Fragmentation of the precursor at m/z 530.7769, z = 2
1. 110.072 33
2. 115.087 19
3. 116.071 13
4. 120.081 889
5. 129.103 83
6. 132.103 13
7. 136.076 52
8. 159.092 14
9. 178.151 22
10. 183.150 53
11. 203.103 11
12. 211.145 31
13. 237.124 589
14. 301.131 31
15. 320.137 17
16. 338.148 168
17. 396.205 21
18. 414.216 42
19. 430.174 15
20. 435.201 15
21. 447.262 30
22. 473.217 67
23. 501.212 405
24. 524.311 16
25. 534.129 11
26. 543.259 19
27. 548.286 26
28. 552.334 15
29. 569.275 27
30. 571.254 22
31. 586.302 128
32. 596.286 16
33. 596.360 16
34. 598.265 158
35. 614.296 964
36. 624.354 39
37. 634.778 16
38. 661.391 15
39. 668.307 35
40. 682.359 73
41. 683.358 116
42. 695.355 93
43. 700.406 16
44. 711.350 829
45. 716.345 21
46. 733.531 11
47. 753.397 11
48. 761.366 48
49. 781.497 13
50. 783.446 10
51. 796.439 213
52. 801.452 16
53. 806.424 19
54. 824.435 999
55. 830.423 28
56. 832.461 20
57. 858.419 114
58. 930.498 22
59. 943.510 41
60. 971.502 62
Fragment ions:
* 237.124 = y2
* 447.262 = y4
* 338.148 = b3
* 501.212 = b4
* 614.296 = b5
* 711.350 = b6
* 824.435 = b7
* 971.502 = b8
* 320.137 = b3-H2O
* 596.286 = b5-H2O
* 806.424 = b7-H2O
* 473.217 = a4
* 586.302 = a5
* 683.358 = a6
* 796.439 = a7
* 943.510 = a8
* 183.150 = int LP-CO
* 211.145 = int LP
* 301.131 = int HY
* 414.216 = int HYL
* 430.174 = int EHY
* 543.259 = int EHYL
* 110.072 = imm(H)
* 120.081 = imm(F)
* 136.076 = imm(Y)
Top candidate: AEHYLPIFA (99%)
Modifications: none; Chemical formula: C52H73N11O13; Share of listed intensity explained: 84%; Bonds covered: 6 of 8; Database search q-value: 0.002; Taxon: Homo sapiens; Order not shown by the fragments: A1-H3

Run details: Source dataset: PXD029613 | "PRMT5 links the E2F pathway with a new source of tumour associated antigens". Origin (species): Homo sapiens. Recorded for this sample: strain: HCT116; material: colon cancer cells. The samples were not digested with a protease. Recorded on Orbitrap Fusion Lumos.